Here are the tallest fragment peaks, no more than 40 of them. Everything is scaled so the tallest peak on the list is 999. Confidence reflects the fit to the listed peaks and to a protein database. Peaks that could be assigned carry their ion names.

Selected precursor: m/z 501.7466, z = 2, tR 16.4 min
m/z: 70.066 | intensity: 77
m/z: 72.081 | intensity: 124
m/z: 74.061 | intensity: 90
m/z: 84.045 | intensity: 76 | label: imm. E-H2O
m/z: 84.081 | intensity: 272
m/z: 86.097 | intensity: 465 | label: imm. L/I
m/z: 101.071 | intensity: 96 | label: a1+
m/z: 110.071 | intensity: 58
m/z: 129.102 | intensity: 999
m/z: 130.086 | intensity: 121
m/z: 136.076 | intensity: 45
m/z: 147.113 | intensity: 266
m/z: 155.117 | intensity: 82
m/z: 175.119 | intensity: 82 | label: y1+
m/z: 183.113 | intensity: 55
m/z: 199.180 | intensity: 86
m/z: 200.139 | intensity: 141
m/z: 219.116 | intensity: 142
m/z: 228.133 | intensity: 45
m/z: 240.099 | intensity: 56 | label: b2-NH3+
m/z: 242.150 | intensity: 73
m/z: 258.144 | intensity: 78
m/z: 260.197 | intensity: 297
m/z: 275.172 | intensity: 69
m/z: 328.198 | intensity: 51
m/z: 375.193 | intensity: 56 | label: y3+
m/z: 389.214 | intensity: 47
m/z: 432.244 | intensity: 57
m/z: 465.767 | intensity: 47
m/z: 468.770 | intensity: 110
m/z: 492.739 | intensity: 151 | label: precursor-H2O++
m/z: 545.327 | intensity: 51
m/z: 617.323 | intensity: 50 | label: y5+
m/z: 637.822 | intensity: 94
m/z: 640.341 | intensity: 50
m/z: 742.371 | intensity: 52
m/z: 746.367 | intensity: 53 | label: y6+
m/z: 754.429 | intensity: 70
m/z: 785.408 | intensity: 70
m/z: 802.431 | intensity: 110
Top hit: QQELEAER
Conf.: likely
Close rivals: QQEEELAR (unlikely); QENLENQK (unlikely)
More than one sequence is compatible with the scan.
Measured neutral mass: 1001.479 Da

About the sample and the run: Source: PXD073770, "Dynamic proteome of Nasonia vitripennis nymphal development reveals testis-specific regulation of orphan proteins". The sample under study is from Nasonia vitripennis. Proteins were proteolysed with trypsin. Run on Q Exactive HF.